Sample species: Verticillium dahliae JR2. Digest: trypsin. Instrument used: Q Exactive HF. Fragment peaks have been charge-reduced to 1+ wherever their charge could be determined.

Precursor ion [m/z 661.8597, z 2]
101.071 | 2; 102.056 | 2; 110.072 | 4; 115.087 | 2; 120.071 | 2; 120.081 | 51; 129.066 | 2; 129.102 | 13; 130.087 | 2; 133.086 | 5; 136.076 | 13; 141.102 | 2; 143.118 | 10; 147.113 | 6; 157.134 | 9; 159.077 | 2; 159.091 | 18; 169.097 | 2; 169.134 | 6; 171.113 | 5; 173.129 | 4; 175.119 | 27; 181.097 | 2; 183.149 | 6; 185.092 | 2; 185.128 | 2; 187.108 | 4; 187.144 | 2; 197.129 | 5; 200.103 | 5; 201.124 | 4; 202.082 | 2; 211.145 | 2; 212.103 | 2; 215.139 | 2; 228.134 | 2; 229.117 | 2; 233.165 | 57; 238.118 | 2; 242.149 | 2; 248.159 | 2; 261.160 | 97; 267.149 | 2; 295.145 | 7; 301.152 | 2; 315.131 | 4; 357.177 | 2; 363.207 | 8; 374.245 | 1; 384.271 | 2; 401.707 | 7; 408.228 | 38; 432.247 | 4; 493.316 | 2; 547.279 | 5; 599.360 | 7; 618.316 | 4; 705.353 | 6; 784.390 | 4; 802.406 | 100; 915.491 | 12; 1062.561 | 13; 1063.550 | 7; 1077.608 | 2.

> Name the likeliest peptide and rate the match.
LFFLPSASVADR (confidence 0.99)

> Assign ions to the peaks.
175.119 (y1) | 547.279 (y5) | 618.316 (y6) | 705.353 (y7) | 802.406 (y8) | 401.707 (y8++) | 915.491 (y9) | 1062.561 (y10) | 261.160 (b2) | 408.228 (b3) | 301.152 (y6-NH3++) | 784.390 (y8-H2O) | 233.165 (a2) | 143.118 (internal VA-CO) | 159.077 (internal SA) | 169.097 (internal SV-H2O) | 171.113 (internal VA) | 183.149 (internal LP-CO) | 185.092 (internal PS) | 187.108 (internal SV) | 211.145 (internal LP) | 267.149 (internal FF-CO) | 295.145 (internal FF) | 120.081 (imm. F)

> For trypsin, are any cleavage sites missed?
None present.

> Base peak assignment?
m/z: 802.406 | Ion: y8 | Description: the last 8 residues (PSASVADR), charge 1+

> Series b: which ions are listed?
b2 and b3.

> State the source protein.
GCS light chain (BJF96_g7193, A0A2J8EYM8), residues 156 to 167.